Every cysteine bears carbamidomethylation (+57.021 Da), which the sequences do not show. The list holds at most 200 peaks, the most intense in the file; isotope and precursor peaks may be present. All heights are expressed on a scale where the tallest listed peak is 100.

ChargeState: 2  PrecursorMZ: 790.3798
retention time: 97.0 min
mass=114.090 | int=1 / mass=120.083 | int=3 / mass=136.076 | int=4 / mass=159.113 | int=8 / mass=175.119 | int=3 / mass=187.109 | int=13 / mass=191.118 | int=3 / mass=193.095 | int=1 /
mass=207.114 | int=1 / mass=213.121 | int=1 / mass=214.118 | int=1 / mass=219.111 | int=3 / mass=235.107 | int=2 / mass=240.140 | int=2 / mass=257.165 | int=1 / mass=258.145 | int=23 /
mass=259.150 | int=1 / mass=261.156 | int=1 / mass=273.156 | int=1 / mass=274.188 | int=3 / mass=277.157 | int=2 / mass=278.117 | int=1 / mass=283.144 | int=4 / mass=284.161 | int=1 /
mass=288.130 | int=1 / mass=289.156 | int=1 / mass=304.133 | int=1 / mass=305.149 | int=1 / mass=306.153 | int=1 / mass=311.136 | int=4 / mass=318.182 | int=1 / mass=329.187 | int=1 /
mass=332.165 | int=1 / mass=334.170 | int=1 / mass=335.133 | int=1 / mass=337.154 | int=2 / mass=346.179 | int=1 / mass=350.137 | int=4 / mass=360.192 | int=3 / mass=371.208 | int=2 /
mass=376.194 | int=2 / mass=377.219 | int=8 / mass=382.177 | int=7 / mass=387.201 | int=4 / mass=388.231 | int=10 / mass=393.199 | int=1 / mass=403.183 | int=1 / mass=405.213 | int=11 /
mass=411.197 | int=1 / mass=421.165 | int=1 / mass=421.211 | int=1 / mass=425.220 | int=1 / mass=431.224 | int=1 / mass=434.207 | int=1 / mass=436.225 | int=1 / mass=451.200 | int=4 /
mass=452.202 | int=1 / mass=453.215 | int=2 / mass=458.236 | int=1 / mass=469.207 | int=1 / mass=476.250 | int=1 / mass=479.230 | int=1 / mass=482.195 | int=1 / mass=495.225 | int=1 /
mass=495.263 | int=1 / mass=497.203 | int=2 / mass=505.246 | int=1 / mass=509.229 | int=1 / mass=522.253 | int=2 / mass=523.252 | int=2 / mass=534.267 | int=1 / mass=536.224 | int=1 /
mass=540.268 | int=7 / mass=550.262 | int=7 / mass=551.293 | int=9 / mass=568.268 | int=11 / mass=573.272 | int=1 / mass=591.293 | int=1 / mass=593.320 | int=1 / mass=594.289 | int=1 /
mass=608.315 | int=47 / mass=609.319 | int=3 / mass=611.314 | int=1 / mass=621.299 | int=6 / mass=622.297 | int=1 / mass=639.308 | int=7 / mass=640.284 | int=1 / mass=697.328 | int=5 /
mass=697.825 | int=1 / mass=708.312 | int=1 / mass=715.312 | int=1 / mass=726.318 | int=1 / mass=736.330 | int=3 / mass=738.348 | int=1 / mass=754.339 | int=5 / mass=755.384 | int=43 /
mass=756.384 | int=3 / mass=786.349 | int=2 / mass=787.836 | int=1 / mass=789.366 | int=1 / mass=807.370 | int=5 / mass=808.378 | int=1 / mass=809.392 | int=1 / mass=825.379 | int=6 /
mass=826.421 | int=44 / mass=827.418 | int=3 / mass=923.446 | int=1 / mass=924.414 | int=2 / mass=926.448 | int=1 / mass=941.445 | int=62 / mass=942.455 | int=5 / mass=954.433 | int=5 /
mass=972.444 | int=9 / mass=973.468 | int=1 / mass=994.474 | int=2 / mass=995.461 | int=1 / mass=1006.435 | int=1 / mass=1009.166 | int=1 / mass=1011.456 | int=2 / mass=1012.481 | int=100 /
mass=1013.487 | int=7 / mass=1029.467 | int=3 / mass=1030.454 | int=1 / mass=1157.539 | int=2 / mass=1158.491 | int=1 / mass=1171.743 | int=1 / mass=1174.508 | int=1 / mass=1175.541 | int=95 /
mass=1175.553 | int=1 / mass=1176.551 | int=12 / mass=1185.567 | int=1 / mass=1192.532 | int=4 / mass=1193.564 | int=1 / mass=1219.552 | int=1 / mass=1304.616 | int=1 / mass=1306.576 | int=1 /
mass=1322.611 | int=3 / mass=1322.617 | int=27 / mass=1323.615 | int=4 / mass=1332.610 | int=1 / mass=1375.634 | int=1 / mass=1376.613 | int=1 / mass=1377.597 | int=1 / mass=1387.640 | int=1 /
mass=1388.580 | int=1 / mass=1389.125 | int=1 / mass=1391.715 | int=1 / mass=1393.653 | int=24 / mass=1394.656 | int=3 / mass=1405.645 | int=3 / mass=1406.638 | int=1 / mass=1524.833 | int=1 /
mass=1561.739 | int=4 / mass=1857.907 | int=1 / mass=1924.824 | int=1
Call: SVAFYADAFGYNVR (0.99)
PTMs: none
Molecular formula: C74H102N18O21
Calculated monoisotopic mass: 1578.7467 Da
Precursor error: -1.0 ppm
Intensity explained: 75%
Bonds covered: 12 of 13
Observed mass: 1578.745 Da
Residues whose order the peaks leave open: S1-V2
Ions assigned:
* 175.119 = y1
* 274.188 = y2
* 388.231 = y3
* 551.293 = y4
* 608.315 = y5
* 755.384 = y6
* 826.421 = y7
* 941.445 = y8
* 1012.481 = y9
* 1175.553 = y10
* 1322.617 = y11
* 1393.653 = y12
* 697.328 = y12^2+
* 187.109 = b2
* 258.145 = b3
* 405.213 = b4
* 639.308 = b6
* 754.339 = b7
* 825.379 = b8
* 972.444 = b9
* 1029.467 = b10
* 1192.532 = b11
* 1306.576 = b12
* 1405.645 = b13
* 371.208 = y3-17
* 534.267 = y4-17
* 591.293 = y5-17
* 809.392 = y7-17
* 923.446 = y8-18
* 924.414 = y8-17
* 994.474 = y9-18
* 995.461 = y9-17
* 1157.539 = y10-18
* 1304.616 = y11-18
* 1375.634 = y12-18
* 1376.613 = y12-17
* 387.201 = b4-18
* 550.262 = b5-18
* 621.299 = b6-18
* 736.330 = b7-18
* 807.370 = b8-18
* 954.433 = b9-18
* 1011.456 = b10-18
* 1174.508 = b11-18
* 1387.640 = b13-18
* 159.113 = a2
* 377.219 = a4
* 611.314 = a6
* 191.118 = int. AF-28
* 207.114 = int. YA-28
* 214.118 = int. NV
* 219.111 = int. AF
* 235.107 = int. YA
* 283.144 = int. FY-28
* 311.136 = int. FY
* 318.182 = int. VAF
* 335.133 = int. GYN
* 350.137 = int. YAD
* 382.177 = int. AFY
* 453.215 = int. AFYA
* 497.203 = int. FYAD
* 120.083 = imm(F)
* 136.076 = imm(Y)
* 259.150 = b3 isotope
* 609.319 = y5 isotope
* 622.297 = b6-18 isotope
* 697.825 = y12^2+ isotope
* 756.384 = y6 isotope
* 808.378 = b8-18 isotope
* 827.418 = y7 isotope
* 942.455 = y8 isotope
* 1013.487 = y9 isotope
* 1323.615 = y11 isotope
* 1394.656 = y12 isotope
* 1406.638 = b13 isotope

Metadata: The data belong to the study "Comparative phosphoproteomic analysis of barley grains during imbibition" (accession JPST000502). Conditions of this sample: organism: Hordeum vulgare; strain: Golden Promise; material: embryo; extract: phosphopeptide enrichment (HAMMOC, titania). Enzymatic digestion was performed using trypsin. The instrument was TripleTOF 5600.